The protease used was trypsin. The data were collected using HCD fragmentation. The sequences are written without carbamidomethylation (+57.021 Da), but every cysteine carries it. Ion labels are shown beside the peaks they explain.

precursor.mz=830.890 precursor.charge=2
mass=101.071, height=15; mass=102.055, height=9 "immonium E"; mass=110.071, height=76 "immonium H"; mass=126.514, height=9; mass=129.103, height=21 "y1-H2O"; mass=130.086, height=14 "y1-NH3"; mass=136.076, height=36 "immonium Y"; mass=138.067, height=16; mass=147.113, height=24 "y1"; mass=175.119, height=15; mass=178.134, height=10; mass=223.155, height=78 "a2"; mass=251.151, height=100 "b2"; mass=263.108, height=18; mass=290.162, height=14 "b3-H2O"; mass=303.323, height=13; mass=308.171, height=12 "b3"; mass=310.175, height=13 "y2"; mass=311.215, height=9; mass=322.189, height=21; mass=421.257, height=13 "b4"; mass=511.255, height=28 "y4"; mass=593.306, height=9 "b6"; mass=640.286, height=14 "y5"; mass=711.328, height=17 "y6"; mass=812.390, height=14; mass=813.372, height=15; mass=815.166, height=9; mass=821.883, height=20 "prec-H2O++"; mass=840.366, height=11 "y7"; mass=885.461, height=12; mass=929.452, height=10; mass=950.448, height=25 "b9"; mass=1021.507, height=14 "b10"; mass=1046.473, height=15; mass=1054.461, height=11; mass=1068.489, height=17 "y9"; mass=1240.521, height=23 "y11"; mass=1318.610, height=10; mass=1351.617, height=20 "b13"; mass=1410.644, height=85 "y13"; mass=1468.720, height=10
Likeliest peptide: HLGLGDLDEAESNYK
Assignment confidence: 99%
Formula: C71H109N19O27 | Intensity explained: 75% | Backbone bonds with an ion: 10 of 14 | Precursor neutral mass: 1659.765 Da | Stretches of unproven order: H1-L2, G5-D6, L7-D8, S12-N13